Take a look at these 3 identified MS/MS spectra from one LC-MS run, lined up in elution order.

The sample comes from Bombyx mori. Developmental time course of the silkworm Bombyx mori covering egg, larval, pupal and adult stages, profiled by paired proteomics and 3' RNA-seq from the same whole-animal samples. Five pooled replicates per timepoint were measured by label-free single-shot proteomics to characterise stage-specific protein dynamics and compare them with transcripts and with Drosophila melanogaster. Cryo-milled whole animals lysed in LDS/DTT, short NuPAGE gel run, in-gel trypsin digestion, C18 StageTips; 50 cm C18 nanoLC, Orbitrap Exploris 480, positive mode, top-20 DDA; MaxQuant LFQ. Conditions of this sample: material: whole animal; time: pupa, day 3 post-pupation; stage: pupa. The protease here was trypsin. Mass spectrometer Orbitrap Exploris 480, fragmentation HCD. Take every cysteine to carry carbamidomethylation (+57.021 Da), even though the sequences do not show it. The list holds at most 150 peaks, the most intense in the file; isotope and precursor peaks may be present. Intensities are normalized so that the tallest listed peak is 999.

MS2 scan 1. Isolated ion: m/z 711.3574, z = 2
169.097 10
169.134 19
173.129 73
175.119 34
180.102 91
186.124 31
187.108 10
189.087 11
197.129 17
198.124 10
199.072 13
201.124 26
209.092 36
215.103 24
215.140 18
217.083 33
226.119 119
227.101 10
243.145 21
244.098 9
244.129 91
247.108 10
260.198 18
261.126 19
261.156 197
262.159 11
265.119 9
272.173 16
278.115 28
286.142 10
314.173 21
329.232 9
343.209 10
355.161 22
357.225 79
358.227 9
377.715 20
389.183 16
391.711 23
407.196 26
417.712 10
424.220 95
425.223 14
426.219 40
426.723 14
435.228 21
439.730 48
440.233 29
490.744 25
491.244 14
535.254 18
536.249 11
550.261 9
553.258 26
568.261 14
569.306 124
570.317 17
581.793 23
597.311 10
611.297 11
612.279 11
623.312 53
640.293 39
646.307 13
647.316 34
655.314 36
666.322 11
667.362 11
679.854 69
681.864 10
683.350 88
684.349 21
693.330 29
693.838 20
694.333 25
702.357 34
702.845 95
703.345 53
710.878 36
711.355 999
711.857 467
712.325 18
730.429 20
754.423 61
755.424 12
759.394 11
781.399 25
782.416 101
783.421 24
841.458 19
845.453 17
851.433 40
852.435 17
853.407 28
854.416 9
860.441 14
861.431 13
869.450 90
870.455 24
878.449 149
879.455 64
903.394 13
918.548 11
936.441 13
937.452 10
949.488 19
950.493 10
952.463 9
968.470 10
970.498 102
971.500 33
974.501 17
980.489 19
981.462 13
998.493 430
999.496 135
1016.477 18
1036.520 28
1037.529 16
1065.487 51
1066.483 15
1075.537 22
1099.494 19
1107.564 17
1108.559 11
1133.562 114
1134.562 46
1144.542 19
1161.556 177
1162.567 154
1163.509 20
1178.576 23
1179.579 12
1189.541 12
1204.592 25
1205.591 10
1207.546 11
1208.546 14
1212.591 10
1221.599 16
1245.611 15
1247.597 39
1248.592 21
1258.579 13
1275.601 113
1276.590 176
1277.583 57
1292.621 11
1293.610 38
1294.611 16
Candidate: SIRPDNVSEYNK (99%)
Chemical formula: C60H96N18O22; Precursor mass error: +3.9 ppm; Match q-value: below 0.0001; Source protein: Histone deacetylase (A0A8R2ATV6); Organism: Bombyx mori; Order not shown by the fragments: S1-I2, P4-D5
Identified fragments:
169.097,internal VS-H2O
173.129,a2
187.108,internal VS
189.087,internal SE-CO
199.072,internal SE-H2O
201.124,b2
217.083,internal SE
243.145,y2-H2O
244.129,y2-NH3
261.156,y2
262.159,y2 iso1
278.115,internal YN
329.232,a3
357.225,b3
358.227,b3 iso1
391.711,b7 2+
407.196,y3-NH3
424.220,y3
425.223,y3 iso1
426.219,b8-H2O 2+
426.723,b8-H2O 2+ iso1
435.228,b8 2+
490.744,b9-H2O 2+
491.244,b9-H2O 2+ iso1
535.254,y4-H2O
553.258,y4
569.306,b5
611.297,y10 2+
640.293,y5
666.322,b6-NH3
683.350,b6
684.349,b6 iso1
702.357,prec-H2O 2+
702.845,prec-NH3 2+
703.345,prec-NH3 2+ iso1
711.355,prec 2+
711.857,prec 2+ iso1
754.423,a7
755.424,a7 iso1
782.416,b7
783.421,b7 iso1
841.458,a8
851.433,b8-H2O
852.435,b8-H2O iso1
853.407,y7
854.416,y7 iso1
869.450,b8
870.455,b8 iso1
970.498,a9
971.500,a9 iso1
980.489,b9-H2O
981.462,b9-NH3
998.493,b9
999.496,b9 iso1
1065.487,y9
1066.483,y9 iso1
1133.562,a10
1134.562,a10 iso1
1161.556,b10
1162.567,b10 iso1
1247.597,a11
1248.592,a11 iso1
1258.579,b11-NH3
1275.601,b11

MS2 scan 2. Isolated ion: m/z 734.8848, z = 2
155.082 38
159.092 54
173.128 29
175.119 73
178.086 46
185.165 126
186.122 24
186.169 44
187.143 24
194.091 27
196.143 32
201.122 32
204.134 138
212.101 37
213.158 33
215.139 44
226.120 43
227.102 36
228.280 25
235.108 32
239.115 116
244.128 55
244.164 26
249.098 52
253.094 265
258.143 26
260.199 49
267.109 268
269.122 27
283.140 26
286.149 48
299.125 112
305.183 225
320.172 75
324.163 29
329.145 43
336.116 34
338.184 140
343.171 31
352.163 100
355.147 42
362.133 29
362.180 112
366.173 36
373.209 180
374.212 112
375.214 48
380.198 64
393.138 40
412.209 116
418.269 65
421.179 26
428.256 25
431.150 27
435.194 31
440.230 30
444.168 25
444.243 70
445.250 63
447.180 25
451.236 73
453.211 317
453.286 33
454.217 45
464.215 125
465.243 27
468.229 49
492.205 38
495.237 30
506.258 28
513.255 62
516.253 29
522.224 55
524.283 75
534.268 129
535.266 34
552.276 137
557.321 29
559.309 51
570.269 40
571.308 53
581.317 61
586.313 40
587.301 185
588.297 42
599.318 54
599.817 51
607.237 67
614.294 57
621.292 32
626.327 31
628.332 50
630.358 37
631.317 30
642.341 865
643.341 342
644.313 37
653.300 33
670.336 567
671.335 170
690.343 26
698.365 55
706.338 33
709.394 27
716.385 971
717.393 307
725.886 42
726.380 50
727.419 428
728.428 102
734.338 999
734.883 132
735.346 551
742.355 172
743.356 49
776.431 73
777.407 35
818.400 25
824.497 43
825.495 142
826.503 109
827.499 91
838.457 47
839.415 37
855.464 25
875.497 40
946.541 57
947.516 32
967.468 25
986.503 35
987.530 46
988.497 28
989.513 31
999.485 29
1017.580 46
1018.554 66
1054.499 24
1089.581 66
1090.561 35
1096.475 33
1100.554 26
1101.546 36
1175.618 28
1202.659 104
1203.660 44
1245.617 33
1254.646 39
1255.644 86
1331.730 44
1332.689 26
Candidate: HELAYQPPCILK (99%)
Chemical formula: C67H105N17O18S; Precursor mass error: +0.4 ppm; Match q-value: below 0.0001; Source protein: Juvenile hormone epoxide hydrolase (JHEH, Q6U6J0); Organism: Bombyx mori; Order not shown by the fragments: P8-C9, L11-K12
Identified fragments:
239.115,a2
249.098,b2-H2O
260.199,y2
267.109,b2
362.180,b3-H2O
380.198,b3
451.236,b4
614.294,b5
630.358,y5
725.886,prec-H2O 2+
726.380,prec-NH3 2+
727.419,y6
728.428,y6 iso1
734.883,prec 2+
742.355,b6
743.356,b6 iso1
838.457,y7-NH3
839.415,b7
855.464,y7
1018.554,y8
1089.581,y9
1096.475,b9
1202.659,y10
1203.660,y10 iso1
1331.730,y11

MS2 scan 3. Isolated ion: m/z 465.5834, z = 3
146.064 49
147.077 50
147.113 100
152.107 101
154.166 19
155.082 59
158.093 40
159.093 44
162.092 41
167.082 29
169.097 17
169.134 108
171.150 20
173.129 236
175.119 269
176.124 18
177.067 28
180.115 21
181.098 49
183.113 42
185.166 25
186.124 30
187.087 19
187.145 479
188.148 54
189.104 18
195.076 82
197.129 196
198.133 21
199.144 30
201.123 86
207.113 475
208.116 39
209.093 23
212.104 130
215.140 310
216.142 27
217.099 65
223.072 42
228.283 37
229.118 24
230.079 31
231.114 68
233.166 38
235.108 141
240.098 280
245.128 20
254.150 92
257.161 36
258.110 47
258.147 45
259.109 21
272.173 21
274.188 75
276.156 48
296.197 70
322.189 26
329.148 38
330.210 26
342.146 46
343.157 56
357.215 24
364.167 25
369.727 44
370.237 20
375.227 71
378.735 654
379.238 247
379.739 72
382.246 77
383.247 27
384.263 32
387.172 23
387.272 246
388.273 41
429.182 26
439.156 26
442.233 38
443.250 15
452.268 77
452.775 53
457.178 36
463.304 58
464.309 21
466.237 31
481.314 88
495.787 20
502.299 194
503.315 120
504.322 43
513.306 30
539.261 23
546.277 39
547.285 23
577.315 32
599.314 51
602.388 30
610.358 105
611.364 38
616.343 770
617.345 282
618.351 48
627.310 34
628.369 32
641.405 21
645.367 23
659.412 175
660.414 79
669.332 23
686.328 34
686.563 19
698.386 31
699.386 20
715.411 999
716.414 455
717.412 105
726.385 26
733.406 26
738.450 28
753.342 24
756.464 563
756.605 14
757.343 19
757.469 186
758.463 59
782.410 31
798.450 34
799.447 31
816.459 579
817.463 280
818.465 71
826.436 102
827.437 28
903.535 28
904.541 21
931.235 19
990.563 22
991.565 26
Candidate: EQFSFPGVKVEK (99%)
Chemical formula: C65H99N15O19; Precursor mass error: +3.0 ppm; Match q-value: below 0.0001; Order not shown by the fragments: E1-Q2
Identified fragments:
147.113,y1
240.098,b2-H2O
254.150,internal PGV
258.110,b2
258.147,y2-H2O
276.156,y2
330.210,y6 2+
357.215,y3-H2O
369.727,y7-H2O 2+
375.227,y3
378.735,y7 2+
379.238,y7 2+ iso1
379.739,y7 2+ iso2
382.246,internal PGVK
383.247,internal PGVK iso1
384.263,internal GVKV
387.172,b3-H2O
452.268,y8 2+
481.314,internal PGVKV
495.787,y9 2+
503.315,y4
504.322,y4 iso1
602.388,y5
610.358,internal PGVKVE
611.364,internal PGVKVE iso1
641.405,y6-H2O
659.412,y6
660.414,y6 iso1
738.450,y7-H2O
756.464,y7
757.469,y7 iso1
903.535,y8
904.541,y8 iso1
990.563,y9
991.565,y9 iso1